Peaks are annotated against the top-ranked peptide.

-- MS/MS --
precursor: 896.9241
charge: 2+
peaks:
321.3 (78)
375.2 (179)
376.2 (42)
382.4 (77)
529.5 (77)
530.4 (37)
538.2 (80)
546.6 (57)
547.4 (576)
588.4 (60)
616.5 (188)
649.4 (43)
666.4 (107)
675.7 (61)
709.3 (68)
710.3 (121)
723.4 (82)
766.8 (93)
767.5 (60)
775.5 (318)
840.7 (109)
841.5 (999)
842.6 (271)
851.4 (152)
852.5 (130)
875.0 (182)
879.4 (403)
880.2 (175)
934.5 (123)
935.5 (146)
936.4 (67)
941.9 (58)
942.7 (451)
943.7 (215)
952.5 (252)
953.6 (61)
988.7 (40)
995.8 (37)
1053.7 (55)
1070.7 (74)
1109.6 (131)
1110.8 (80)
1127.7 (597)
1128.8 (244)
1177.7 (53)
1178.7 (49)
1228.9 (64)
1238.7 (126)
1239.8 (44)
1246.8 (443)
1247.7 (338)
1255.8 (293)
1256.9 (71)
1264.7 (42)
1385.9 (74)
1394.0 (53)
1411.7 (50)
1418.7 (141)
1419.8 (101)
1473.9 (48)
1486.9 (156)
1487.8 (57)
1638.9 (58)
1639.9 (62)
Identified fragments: y3 +NIK(+8) = 382.4, y4 +F = 529.5, y5 +S = 616.5, y7 +PQ = 841.5, y8 +T = 942.7, y9 +Q = 1070.7, y10 +G = 1127.7, y11 +Q = 1255.8, y12 +Y = 1418.7, y12 2+ = 710.3, y13 2+ +M = 775.5, b3 +NEM = 375.2, b4 +Y = 538.2, b5 +Q = 666.4, b6 +G = 723.4, b7 +Q = 851.4, b8 +T = 952.5, b10 +PQ = 1177.7, b11 +S = 1264.7, b12 +F = 1411.7, b14 +NI = 1638.9, y9-NH3 = 1053.7, y10-H2O = 1109.6, y11-NH3 = 1238.7, b5-NH3 = 649.4, b8-H2O = 934.5, b8-NH3 = 935.5, b3 isotope = 376.2, y7 isotope = 842.6, b8-NH3 isotope = 936.4, y8 isotope = 943.7, b8 isotope = 953.6, y10 isotope = 1128.8, b10 isotope = 1178.7, y11-NH3 isotope = 1239.8, y11 isotope = 1256.9, y12 isotope = 1419.8, b14 isotope = 1639.9
Candidates, best first:
1) NEMYQGQTPQSFNIK(+8)	0.99
Calculated monoisotopic mass: 1791.8341 Da
Matched intensity: 64%
Cleavages seen: 11 of 14
Source protein: Ribitol-5-phosphate cytidylyltransferase 2 (tarI2, P65176)
Position in protein: 161-175
Protein's organism: Staphylococcus aureus
Observed mass: 1791.834 Da

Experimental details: The analysed material came from Staphylococcus aureus subsp. aureus str. Newman. The sample: strain: Newman; material: cells; medium: chemically defined medium without methionine; treatment: methionine addition after methionine deprivation; dose: 10 mM methionine. The proteins were cleaved with trypsin. Expect fragment mass errors of up to 0.5 m/z.